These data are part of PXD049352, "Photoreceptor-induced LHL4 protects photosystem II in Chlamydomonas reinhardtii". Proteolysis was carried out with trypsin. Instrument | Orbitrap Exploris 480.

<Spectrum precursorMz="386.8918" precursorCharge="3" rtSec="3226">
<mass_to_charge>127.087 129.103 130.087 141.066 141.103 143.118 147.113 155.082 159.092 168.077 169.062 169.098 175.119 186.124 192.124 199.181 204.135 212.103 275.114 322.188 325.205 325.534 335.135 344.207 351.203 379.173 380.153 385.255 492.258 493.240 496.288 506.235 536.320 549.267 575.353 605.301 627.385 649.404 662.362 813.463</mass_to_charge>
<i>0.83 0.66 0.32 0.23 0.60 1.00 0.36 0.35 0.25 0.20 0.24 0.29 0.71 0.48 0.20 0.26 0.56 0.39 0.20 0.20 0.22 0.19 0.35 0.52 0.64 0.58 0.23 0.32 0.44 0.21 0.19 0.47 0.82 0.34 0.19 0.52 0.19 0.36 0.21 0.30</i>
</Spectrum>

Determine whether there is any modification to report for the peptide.
Yes. To report: carbamidomethylation on K7.

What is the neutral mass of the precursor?
Taking the proton mass 1.00728 off the m/z and then multiplying by 3 gives 1157.654 Da.

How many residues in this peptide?
Residue count: 10.

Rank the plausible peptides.
* QGPNLLK(cam)FGK - high, 90%

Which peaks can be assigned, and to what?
{"129.103": "y1-H2O", "130.087": "y1-NH3", "147.113": "y1", "168.077": "b2-H2O", "169.062": "b2-NH3", "186.124": "y2-H2O", "204.135": "y2", "325.205": "y5++", "344.207": "y9+++", "351.203": "y3", "379.173": "b4-H2O", "492.258": "b5-H2O", "493.240": "b5-NH3", "536.320": "y4", "649.404": "y5"}